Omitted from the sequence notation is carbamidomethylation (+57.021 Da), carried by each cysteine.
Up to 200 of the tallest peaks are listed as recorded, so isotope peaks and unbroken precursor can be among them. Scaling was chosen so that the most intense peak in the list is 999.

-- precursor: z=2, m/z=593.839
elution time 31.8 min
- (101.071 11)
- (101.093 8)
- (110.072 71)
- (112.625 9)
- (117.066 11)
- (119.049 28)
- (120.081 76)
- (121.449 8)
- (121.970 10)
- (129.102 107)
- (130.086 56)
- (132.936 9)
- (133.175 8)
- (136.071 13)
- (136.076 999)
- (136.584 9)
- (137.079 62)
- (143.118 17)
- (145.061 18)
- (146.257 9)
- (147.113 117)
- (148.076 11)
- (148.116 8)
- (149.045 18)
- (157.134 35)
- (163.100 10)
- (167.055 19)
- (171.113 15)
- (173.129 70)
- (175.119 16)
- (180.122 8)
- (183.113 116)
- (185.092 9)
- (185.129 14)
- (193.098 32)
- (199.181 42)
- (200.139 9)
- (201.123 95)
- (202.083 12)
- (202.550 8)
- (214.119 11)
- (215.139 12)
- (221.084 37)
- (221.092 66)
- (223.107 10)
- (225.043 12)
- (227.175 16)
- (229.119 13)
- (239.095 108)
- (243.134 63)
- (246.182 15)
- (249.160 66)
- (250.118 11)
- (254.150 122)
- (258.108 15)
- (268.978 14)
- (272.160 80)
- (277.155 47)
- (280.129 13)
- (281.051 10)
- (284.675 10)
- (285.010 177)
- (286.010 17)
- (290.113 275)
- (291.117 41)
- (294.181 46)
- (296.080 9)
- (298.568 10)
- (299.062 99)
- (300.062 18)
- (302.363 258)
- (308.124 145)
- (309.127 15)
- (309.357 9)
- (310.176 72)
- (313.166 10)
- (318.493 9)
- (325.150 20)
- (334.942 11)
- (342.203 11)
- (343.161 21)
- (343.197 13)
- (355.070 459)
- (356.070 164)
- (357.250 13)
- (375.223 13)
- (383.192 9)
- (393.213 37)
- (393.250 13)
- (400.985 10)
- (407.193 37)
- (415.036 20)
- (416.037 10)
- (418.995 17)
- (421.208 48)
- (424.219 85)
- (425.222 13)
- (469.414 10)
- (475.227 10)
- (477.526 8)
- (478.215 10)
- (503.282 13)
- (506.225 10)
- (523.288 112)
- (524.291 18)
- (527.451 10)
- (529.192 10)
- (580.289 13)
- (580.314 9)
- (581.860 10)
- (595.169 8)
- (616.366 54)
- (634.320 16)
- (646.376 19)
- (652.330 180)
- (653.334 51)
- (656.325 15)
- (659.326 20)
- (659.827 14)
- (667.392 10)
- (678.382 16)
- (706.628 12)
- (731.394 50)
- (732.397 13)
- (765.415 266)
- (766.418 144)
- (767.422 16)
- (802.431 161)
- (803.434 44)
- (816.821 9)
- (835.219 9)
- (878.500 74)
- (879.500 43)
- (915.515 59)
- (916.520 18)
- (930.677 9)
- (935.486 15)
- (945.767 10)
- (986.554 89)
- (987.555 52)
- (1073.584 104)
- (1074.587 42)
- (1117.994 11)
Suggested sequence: ISALADLQEVK
Confidence in the match: firm, 99%
PTMs: none; Precursor neutral mass: 1185.663 Da; Residues whose order the peaks leave open: none
Interpreted peaks:
101.071 immonium Q
129.102 y1-H2O
130.086 y1-NH3
147.113 y1
148.116 y1 isotope
173.129 a2
183.113 b2-H2O
201.123 b2
246.182 y2
254.150 b3-H2O
272.160 b3
343.197 internal SALA
375.223 y3
503.282 y4
616.366 y5
731.394 y6
732.397 y6 isotope
802.431 y7
803.434 y7 isotope
915.515 y8
916.520 y8 isotope
986.554 y9
987.555 y9 isotope
1073.584 y10
1074.587 y10 isotope
Apparently also in the isolation window: GSYLIEVNYK (2+), giving b2 145.061, b3 308.124, y2 310.176, b4 421.208, y3 424.219, y4 523.288, y5 652.330, y6 765.415, y7 878.500

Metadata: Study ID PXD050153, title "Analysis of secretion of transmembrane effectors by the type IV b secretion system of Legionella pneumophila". The biological material was derived from Legionella pneumophila. Enzymatic digestion was performed using trypsin. Note that the data were acquired on Q Exactive with HCD fragmentation.